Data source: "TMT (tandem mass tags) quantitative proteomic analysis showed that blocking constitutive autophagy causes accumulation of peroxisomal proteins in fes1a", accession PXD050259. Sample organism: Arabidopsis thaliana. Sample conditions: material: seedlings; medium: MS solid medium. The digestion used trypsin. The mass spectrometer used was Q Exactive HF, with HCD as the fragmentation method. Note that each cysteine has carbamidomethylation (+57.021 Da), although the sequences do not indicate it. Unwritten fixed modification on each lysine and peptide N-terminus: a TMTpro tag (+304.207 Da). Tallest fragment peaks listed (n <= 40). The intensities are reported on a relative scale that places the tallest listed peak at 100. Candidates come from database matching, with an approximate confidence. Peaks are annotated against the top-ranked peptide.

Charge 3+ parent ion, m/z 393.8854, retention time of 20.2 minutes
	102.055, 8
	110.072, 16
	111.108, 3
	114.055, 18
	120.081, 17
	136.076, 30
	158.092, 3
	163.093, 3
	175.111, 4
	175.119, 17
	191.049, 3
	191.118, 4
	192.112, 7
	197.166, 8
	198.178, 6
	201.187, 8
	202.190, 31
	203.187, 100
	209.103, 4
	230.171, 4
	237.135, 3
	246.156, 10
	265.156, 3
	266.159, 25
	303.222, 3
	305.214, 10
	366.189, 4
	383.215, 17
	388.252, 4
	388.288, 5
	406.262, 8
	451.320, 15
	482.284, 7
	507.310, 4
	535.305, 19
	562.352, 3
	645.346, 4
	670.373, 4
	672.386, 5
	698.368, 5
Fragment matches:
m/z 175.12: y1 +R
m/z 246.16: y2 +A
m/z 383.22: y3 +H
m/z 192.11: y3++
m/z 482.28: y4 +V
m/z 645.35: y5 +Y
m/z 406.26: b1 +T
m/z 535.31: b2 +E
m/z 698.37: b3 +Y
m/z 158.09: y1-NH3
m/z 366.19: y3-NH3
m/z 507.31: a2
m/z 670.37: a3
m/z 102.06: immonium E
m/z 110.07: immonium H
m/z 136.08: immonium Y
m/z 305.21: tag ion
Candidate: TEYVHAR
Confidence in the match: 99%
Other possibilities: none
Matched intensity: 38%; Measured neutral mass: 1178.634 Da; Residues whose order the peaks leave open: none